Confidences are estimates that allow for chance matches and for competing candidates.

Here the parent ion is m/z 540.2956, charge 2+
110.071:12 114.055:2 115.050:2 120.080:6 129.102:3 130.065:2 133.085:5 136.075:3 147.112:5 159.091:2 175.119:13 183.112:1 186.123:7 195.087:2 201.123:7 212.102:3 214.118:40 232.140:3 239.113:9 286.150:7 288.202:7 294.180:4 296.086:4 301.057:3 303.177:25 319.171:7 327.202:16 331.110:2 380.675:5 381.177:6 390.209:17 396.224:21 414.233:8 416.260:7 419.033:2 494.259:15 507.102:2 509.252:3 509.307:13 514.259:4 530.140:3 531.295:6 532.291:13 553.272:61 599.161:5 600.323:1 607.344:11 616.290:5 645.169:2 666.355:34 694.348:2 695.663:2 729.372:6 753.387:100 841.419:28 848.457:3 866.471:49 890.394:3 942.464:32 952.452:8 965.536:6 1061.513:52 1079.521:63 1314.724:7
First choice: NVLSDTFRK, 99%
PTMs: none
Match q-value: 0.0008
Neutral mass: 1078.577 Da
Interpreted peaks:
- F immonium, 120.080
- y1-H2O, 129.102
- y1, 147.112
- a2, 186.123
- b2, 214.118
- b3, 327.202
- b4-H2O, 396.224
- b4, 414.233
- prec-H2O^2+, 531.295
- y5, 666.355
- y6, 753.387
- y7-H2O, 848.457
- y7, 866.471
- y8, 965.536

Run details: Organism: Mus musculus. Short-term expanded CD4+ T cells were lysed in n-dodecyl-β-maltoside buffer. Affinity purification was on Strep-Tactin beads with D-biotin elution, then tryptic digestion. Analysis was on an Orbitrap Fusion Lumos using DDA HCD for the spectral library and SWATH-MS for quantification. The sample: material: CD4+ effector T cells; extract: Strep-Tactin affinity purification of PD-1 complexes. Protease used: trypsin. Instrument = Orbitrap Fusion Lumos. The peak lists were processed by MaxQuant, which moves fragments of known charge to their 1+ m/z.